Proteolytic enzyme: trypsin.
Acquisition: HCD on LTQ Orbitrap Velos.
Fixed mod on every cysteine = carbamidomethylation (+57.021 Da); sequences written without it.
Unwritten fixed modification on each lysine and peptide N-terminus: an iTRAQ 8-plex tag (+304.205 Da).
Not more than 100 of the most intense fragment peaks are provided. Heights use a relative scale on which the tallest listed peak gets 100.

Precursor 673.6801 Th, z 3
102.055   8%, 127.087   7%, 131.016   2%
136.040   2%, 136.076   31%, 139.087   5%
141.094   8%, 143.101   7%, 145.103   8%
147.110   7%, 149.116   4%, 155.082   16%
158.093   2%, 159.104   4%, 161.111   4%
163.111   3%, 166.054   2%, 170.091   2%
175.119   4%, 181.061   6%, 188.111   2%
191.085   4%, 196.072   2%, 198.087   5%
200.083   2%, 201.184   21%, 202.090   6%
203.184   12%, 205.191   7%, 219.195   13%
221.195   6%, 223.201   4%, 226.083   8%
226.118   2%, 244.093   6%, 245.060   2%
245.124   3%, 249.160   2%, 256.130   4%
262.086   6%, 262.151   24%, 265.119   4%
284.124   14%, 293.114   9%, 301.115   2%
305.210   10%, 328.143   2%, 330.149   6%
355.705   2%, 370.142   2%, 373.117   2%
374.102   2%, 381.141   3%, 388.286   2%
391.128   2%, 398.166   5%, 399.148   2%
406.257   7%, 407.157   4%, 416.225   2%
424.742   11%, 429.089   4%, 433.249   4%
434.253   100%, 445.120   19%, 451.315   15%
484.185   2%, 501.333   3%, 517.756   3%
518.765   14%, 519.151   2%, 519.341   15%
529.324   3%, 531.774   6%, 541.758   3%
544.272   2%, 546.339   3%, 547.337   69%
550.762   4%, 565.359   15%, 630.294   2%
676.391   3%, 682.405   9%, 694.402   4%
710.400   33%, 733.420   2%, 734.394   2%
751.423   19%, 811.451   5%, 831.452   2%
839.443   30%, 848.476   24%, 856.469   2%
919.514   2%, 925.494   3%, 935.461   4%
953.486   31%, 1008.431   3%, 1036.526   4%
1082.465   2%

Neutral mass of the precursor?
2018.018 Da, found by subtracting 1.00728 from the m/z and multiplying the difference by 3.

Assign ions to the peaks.
451.315  y1 +K
565.359  y2 +N
694.402  y3 +E
751.423  y4 +G
848.476  y5 +P
424.742  y5 2+
919.514  y6 +A
434.253  b1 +E
547.337  b2 +I
710.400  b3 +Y
839.443  b4 +E
953.486  b5 +N
676.391  y3-H2O
733.420  y4-H2O
734.394  y4-NH3
831.452  y5-NH3
416.225  y5-NH3 2+
529.324  b2-H2O
1036.526  b6-CH4SO
406.257  a1
519.341  a2
682.405  a3
811.451  a4
925.494  a5
127.087  internal-PG-CO
155.082  internal-PG
226.083  internal-EN-H2O
226.118  internal-APG
244.093  internal-EN
262.086  internal-NM[+15.9949]
265.119  internal-YE-CO
284.124  internal-PGE
293.114  internal-YE
301.115  internal-GEN
373.117  internal-ENM[+15.9949]-H2O
391.128  internal-ENM[+15.9949]
398.166  internal-PGEN
407.157  internal-YEN
102.055  immonium E
136.076  immonium Y
305.210  intact tag

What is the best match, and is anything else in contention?
EIYENM[+15.9949]APGENK [confident, 99%]

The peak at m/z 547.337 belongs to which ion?
The identity of the m/z 547.337 peak is b2: the first 2 residues (EI), charge 1+.

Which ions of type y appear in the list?
y1, y2, y3, y4, y5 and y6.

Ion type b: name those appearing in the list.
b1, b2, b3, b4 and b5.